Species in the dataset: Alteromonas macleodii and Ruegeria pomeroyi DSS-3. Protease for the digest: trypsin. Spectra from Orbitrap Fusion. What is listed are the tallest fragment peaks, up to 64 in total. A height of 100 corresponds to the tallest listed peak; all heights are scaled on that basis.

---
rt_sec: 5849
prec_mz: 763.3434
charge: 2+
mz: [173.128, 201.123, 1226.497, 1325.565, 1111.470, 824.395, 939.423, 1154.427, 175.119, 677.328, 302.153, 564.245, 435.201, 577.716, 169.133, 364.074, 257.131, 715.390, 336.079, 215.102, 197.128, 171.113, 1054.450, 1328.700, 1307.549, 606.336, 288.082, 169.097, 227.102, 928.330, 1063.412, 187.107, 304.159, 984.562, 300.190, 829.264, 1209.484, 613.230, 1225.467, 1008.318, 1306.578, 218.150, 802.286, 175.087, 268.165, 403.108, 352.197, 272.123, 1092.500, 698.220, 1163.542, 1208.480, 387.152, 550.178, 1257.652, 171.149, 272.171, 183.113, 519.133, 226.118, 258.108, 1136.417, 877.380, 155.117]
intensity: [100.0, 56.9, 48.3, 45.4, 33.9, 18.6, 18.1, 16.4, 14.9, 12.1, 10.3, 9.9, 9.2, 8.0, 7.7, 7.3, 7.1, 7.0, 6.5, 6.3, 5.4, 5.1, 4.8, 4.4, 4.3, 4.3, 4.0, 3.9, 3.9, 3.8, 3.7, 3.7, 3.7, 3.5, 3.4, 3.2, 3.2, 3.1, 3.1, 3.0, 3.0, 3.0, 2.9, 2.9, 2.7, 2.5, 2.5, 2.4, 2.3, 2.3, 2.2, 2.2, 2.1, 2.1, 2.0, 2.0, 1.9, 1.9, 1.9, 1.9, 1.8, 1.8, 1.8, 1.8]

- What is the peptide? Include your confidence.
  - TVVDGDDFLEMER, 99%

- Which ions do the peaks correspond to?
  173.128 = a(2) | 175.119 = y(1) | 183.113 = b(2)-H2O | 187.107 = internal VD-CO | 201.123 = b(2) | 215.102 = internal VD | 272.123 = internal VDG | 288.082 = internal DGD | 300.190 = b(3) | 304.159 = y(2) | 387.152 = internal VDGD | 403.108 = internal DGDD | 435.201 = y(3) | 564.245 = y(4) | 677.328 = y(5) | 824.395 = y(6) | 939.423 = y(7) | 1054.450 = y(8) | 1111.470 = y(9) | 1208.480 = y(10)-H2O | 1209.484 = y(10)-H2O+i | 1226.497 = y(10) | 1307.549 = y(11)-H2O | 1325.565 = y(11)

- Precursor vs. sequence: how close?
  The calculated m/z is 763.3456, so the error is -2.9 ppm.

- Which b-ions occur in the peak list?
  b2 and b3.

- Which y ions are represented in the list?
  y1, y2, y3, y4, y5, y6, y7, y8, y9, y10 and y11.

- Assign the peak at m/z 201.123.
  m/z 201.123 is assigned as b(2), that is, the first 2 residues (TV), charge 1+.